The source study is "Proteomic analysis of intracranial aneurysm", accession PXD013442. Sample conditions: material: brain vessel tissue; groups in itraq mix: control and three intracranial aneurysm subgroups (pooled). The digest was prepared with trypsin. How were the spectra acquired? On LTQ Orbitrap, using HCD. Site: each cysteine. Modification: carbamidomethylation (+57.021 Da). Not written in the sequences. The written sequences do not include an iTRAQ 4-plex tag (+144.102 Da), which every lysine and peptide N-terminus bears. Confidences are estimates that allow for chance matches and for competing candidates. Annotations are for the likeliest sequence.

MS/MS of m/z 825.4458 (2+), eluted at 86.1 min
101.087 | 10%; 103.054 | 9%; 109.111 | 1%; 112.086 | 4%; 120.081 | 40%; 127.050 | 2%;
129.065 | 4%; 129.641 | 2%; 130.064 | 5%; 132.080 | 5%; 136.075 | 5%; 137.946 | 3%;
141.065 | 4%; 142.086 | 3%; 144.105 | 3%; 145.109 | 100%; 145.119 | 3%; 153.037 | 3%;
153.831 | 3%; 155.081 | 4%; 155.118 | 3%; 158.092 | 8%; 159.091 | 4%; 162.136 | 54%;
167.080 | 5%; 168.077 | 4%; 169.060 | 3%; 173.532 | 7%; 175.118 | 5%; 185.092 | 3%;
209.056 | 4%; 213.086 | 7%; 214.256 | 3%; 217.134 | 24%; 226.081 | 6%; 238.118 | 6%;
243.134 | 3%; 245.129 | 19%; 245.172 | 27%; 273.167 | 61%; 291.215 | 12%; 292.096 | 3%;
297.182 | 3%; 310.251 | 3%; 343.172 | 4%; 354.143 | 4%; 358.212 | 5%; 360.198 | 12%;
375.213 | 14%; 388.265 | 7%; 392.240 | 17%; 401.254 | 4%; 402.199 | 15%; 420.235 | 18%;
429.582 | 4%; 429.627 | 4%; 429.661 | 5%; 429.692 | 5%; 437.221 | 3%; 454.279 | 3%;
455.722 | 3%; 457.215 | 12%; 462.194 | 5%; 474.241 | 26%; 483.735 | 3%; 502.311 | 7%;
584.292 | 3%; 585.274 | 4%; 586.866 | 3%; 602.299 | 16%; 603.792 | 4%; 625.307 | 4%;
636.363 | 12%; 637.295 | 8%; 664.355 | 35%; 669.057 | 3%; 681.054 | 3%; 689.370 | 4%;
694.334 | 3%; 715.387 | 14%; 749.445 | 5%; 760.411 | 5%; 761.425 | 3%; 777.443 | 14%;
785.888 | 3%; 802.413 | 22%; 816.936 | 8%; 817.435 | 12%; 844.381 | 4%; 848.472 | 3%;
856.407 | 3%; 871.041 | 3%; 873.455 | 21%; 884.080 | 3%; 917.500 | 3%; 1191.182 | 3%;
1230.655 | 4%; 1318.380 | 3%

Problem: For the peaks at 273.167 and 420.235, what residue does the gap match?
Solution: The separation is 147.068, consistent with phenylalanine (F) at residue mass 147.068.

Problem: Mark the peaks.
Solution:
112.086: imm. R-NH3
120.081: imm. F
145.109: intact tag
158.092: y1-NH3
175.118: y1
217.134: int(FP-CO)
245.129: int(FP)
245.172: a1
273.167: b1
343.172: y3-NH3
358.212: int(PFL)
360.198: y3
392.240: a2
420.235: b2
457.215: y4-NH3
474.241: y4
585.274: y5-NH3
602.299: y5
636.363: a4
664.355: b4
689.370: y12^2
715.387: y6
749.445: a5
760.411: b5-NH3
777.443: b5
802.413: y7
816.936: parent-NH3^2
817.435: parent-NH3^2 13C
848.472: b6
873.455: y8
917.500: b7-H2O
1230.655: y11

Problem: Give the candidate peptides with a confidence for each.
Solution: QFPFLASIQNQGR (confident)

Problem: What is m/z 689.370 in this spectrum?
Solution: The signal at m/z 689.370 is annotated y12^2: the last 12 residues (FPFLASIQNQGR), charge 2+.

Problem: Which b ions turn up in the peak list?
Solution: b1, b2, b4, b5 and b6.